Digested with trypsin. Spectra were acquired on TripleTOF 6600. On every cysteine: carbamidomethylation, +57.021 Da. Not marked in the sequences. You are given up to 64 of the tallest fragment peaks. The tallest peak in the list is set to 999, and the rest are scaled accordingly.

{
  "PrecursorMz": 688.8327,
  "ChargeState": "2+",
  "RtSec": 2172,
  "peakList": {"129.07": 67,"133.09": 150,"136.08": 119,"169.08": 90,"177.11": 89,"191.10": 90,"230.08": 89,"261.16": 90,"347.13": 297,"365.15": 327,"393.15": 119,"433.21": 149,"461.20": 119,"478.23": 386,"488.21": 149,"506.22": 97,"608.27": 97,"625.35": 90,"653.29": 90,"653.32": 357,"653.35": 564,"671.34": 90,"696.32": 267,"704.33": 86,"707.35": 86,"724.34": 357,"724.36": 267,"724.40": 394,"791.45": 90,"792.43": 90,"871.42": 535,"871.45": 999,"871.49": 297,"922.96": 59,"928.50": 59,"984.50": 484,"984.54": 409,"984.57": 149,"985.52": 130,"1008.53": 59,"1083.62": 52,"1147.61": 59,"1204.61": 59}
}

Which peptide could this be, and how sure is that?
1) GDGYLFAPFSFR (prob. 99%)

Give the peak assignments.
y7 at 871.45 | y5 at 653.35 | y8 at 984.54 | a5 at 478.23 | b7 at 724.34 | a4 at 365.15 | y6 at 724.36 | b5-H2O at 488.21 | Y immonium at 136.08 | b4 at 393.15 | b5 at 506.22 | b6 at 653.29 | y6-NH3 at 707.35 | y9 at 1147.61 | y10 at 1204.61